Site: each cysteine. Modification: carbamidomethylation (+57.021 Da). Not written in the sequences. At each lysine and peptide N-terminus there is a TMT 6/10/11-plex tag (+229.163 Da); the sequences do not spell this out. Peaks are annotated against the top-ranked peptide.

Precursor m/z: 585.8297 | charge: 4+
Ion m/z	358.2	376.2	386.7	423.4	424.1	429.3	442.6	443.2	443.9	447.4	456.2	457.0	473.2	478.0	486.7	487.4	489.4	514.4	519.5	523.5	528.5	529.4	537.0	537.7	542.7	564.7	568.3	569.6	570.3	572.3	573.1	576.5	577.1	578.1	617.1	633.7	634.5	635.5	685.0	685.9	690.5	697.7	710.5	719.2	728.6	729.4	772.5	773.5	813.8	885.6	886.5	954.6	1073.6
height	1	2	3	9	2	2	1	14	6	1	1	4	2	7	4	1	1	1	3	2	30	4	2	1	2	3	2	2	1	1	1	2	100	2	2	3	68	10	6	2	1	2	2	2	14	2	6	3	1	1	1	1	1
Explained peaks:
- b(9)-H2O++ or y(9)-H2O++, 577.1
- y(10)++, 634.5
- b(8)-H2O++, 528.5
- y(12)++, 728.6
- b(6)++, 443.2
- y(10)+++ or b(2)-NH3+, 423.4
- y(11)++, 685.0
- b(5)+, 772.5
- b(5)+ M+1, 773.5
- b(3)+, 568.3
- y(2)-H2O+, 429.3
Sequences that fit:
  LPQFGISTPGSDLHVN[Deamidated]AK (0.90)
PTMs: deamidation on N16 | Molecular formula: C100[13C]8H172N24[15N]2O31 | Precursor error: +0.3 ppm | Matched intensity: 73% | Backbone bonds with an ion: 5 of 17 | Protein match: Neuroblast differentiation-associated protein AHNAK (AHNAK, Q09666) | Protein's organism: Homo sapiens | Measured neutral mass: 2339.290 Da | Order not shown by the fragments: L1-Q3, F4-G5, P9-K18

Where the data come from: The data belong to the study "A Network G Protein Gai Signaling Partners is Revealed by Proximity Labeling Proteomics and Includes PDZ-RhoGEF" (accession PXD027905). Species: Homo sapiens. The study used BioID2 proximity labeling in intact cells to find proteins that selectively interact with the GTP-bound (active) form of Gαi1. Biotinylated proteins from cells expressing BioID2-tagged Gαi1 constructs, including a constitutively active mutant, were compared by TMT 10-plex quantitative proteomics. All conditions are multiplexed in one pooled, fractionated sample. Cleavage enzyme: trypsin. Instrument and fragmentation method: Orbitrap Fusion, CID. MS2 resolution: low (0.5 m/z tolerance).